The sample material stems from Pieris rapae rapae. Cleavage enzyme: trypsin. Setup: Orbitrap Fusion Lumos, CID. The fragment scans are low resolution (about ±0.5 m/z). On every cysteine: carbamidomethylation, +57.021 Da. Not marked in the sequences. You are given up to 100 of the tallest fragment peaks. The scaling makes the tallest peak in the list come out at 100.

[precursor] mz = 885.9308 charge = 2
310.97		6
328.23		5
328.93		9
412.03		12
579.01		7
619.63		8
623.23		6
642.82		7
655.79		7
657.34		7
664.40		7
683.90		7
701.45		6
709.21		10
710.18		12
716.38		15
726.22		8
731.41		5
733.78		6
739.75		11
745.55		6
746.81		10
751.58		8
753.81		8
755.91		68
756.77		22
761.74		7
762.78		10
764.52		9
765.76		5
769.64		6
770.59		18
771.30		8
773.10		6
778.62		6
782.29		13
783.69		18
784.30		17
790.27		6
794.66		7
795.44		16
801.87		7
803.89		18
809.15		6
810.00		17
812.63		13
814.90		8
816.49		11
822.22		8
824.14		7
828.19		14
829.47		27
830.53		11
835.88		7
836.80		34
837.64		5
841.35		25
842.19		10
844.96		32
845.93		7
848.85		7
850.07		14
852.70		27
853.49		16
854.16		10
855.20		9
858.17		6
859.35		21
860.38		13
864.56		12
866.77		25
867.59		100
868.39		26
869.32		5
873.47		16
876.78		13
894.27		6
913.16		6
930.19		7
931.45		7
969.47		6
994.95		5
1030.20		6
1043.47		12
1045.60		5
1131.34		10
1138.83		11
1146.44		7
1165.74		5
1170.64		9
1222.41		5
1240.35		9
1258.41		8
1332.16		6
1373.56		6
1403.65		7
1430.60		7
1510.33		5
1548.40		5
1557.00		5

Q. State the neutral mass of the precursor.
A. It comes to 1769.847 Da, via (m/z − 1.00728) × 2.

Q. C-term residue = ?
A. Lysine (K)

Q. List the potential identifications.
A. FIHDSQIQANFEHGK
Conf.: near certain, 99%

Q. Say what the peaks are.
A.
710.18  b6-H2O
731.41  y6
755.91  y13^2+
784.30  y7-H2O or b13^2+
812.63  y14^2+
841.35  b7
842.19  b7 13C
876.78  precursor-H2O^2+
969.47  b8
1043.47  y9
1258.41  y11
1373.56  y12
1430.60  b12

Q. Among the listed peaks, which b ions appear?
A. b7, b8 and b12.

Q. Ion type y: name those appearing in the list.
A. y6, y9, y11, y12, y13 and y14.

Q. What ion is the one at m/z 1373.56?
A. The ion at m/z 1373.56 is y12, corresponding to the last 12 residues (DSQIQANFEHGK), charge 1+.